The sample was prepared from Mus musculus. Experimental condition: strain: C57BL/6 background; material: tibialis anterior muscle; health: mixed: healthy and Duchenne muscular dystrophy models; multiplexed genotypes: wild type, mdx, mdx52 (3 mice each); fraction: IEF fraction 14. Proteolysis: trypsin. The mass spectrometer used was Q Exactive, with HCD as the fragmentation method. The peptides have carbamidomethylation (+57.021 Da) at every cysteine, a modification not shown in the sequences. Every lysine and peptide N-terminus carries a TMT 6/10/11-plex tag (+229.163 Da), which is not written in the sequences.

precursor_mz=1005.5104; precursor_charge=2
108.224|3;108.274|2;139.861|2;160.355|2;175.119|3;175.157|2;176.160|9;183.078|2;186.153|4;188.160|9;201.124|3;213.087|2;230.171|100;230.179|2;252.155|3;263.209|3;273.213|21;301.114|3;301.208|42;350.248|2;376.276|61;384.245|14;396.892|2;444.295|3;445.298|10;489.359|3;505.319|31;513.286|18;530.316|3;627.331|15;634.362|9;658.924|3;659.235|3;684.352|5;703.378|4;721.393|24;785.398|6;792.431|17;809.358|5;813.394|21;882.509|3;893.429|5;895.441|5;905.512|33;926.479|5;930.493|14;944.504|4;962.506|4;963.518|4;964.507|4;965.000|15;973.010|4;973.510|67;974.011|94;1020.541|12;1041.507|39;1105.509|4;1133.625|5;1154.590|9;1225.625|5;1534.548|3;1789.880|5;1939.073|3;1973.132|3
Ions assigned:
376.276 → y(1) +K
505.319 → y(2) +E
634.362 → y(3) +E
721.393 → y(4) +S
792.431 → y(5) +A
905.512 → y(6) +L
1020.541 → y(7) +D
1133.625 → y(8) +I
301.208 → b(1) +A
1105.509 → b(8)
703.378 → y(4)-H2O
384.245 → b(2)-CH4SO
513.286 → b(3)-CH4SO
627.331 → b(4)-CH4SO
684.352 → b(5)-CH4SO
813.394 → b(6)-CH4SO
926.479 → b(7)-CH4SO
1041.507 → b(8)-CH4SO
1154.590 → b(9)-CH4SO
1225.625 → b(10)-CH4SO
273.213 → a(1)
973.510 → precursor-CH4SO 2+
301.114 → internal-ENG
230.171 → tag ion
974.011 → precursor-CH4SO 2+ M+1
Interpretation: AM[Oxidation]ENGEIDLASEEK 99%
Elemental formula: C78[13C]8H142N18[15N]2O32S
Precursor mass error: +1.7 ppm
Bonds covered: 9 of 13
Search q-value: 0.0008
Protein: Oxysterol-binding protein-related protein 1 (Osbpl1a, Q91XL9)
Location: 880-893
Residues the ladder does not order: M2-E6